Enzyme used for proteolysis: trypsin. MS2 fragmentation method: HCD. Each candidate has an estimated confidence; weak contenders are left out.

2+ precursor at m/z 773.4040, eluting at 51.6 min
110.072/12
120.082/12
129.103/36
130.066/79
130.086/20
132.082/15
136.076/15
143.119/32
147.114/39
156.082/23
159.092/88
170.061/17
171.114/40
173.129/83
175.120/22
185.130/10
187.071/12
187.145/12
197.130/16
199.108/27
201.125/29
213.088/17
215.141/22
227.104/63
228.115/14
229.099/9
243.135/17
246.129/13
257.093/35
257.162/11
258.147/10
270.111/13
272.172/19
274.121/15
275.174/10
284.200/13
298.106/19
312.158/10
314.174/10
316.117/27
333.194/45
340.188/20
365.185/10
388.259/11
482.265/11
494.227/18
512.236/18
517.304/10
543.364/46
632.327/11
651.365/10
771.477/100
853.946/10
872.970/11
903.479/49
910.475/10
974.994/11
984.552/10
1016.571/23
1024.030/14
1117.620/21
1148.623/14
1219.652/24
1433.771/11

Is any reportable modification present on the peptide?
No modifications to list.

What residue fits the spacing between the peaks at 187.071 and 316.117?
The residue matching the gap of 129.046 is glutamate (E), residue mass 129.043.

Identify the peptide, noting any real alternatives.
  EGELTIGTIDEIQK (99%)

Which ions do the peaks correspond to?
903.479 (y8); 147.114 (y1); 129.103 (y1-H2O); 316.117 (b3); 1016.571 (y9); 1117.620 (y10); 130.086 (y1-NH3); 298.106 (b3-H2O); 512.236 (b5-H2O); 187.071 (b2); 632.327 (y5); 388.259 (y3); 257.162 (y2-H2O); 275.174 (y2); 258.147 (y2-NH3); 517.304 (y4)

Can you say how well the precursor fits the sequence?
The computed m/z is 773.4040; the error is therefore +0.1 ppm.